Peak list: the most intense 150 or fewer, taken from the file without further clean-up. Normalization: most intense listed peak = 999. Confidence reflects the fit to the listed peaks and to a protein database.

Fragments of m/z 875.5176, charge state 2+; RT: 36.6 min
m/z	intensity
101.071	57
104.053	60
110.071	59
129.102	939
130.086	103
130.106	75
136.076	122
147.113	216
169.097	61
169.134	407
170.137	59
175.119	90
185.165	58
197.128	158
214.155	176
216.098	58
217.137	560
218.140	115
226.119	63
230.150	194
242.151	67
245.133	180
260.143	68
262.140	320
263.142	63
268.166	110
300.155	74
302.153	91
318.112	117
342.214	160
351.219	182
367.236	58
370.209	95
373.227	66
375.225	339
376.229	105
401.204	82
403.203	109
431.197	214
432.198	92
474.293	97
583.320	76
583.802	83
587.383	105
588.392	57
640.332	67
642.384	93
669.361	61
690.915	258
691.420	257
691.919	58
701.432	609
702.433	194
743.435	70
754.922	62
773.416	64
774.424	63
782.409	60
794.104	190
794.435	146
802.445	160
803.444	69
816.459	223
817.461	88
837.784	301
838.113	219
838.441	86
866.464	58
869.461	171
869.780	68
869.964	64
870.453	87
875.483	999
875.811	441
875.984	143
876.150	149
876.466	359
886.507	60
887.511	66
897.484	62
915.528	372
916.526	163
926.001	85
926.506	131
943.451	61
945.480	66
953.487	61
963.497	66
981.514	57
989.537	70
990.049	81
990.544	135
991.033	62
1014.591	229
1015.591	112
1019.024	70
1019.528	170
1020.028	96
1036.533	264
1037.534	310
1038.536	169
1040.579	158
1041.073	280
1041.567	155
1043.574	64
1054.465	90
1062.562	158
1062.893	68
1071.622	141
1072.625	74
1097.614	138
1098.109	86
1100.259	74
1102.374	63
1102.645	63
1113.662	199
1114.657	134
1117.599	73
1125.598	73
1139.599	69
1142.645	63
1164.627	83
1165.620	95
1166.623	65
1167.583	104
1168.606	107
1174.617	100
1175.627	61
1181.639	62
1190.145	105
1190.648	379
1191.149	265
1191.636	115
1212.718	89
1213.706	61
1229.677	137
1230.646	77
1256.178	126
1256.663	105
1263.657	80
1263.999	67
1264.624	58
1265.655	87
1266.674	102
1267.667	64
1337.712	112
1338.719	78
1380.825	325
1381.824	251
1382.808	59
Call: AGLGAPAVVVIGDVVKER
Confidence in the match: 0.90
PTMs: none; Share of listed intensity explained: 16%; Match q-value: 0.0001; From protein: uroporphyrinogen-III C-methyltransferase (Amuc_0896, B2UQJ4); Taxon: Akkermansia muciniphila; Neutral mass: 1749.021 Da; Order not fixed by the main ion series: A1-L3, G4-A5, G12-E17
Assigned peaks:
| m/z | ion |
|---|---|
| 175.119 | y1 |
| 802.445 | y7 |
| 915.528 | y8 |
| 1014.591 | y9 |
| 1113.662 | y10 |
| 1212.718 | y11 |
| 642.384 | y12²⁺ |
| 1380.825 | y13 |
| 690.915 | y13²⁺ |
| 242.151 | b3 |
| 370.209 | b5 |
| 101.071 | a2 |
| 214.155 | a3 |
| 342.214 | a5 |
| 691.420 | y13²⁺ M+1 |
| 691.919 | y13²⁺ M+2 |
| 803.444 | y7 M+1 |
| 916.526 | y8 M+1 |
| 1015.591 | y9 M+1 |
| 1114.657 | y10 M+1 |
| 1381.824 | y13 M+1 |
Probably mixed in: IMGEITKITEGIATKGNYDLVLDK/3 at m/z 874.81, with y1 147.113, b2 245.133, y2 262.140, b3 302.153, y3 375.225, b4 431.197, y4 474.293, b8 886.507, y9 1036.533, y10 1164.627

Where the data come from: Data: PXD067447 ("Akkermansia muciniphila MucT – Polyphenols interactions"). This one is from Akkermansia muciniphila ATCC BAA-835. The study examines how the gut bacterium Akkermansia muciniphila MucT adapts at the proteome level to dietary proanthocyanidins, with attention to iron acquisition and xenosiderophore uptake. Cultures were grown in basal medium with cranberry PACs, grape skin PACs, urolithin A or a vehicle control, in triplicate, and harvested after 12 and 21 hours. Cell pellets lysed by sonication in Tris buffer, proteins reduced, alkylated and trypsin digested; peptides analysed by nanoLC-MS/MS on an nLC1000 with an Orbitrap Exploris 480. Sample conditions: strain: MucT (ATCC BAA-835); material: cells; medium: basal medium; treatment: vehicle control; time: 21 h. Protein digestion was performed with trypsin. Fragmentation: HCD; instrument: Orbitrap Exploris 480.